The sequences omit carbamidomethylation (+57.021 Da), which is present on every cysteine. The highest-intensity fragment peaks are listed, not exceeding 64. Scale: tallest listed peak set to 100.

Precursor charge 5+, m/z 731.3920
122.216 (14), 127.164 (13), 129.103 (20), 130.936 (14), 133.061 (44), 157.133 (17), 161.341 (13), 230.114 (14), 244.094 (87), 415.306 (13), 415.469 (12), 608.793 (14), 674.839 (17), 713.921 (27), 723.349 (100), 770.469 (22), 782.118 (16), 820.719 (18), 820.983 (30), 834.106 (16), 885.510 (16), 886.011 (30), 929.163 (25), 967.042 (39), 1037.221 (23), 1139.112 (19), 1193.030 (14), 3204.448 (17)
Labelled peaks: {"713.921": "y_12^2", "770.469": "y_13^2", "820.983": "y_14^2", "885.510": "y_15^2", "967.042": "y_16^2", "1139.112": "y_19^2", "244.094": "b_2", "886.011": "y_15^2 isotope"}
Peptide call: DQVALQTLHEQLNTEYETLLSEREPIKVTVR
Certainty: 60%

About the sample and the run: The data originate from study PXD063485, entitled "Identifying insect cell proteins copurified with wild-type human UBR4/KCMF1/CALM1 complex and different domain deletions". Sample from Trichoplusia ni. Conditions of this sample: strain: High Five cells; material: purified recombinant human UBR4/KCMF1/CALM1 complex with copurified insect proteins; extract: HisTrap affinity and size-exclusion purification. Protease: Asp-N. Fragmentation by HCD; spectra measured on Orbitrap Exploris 480.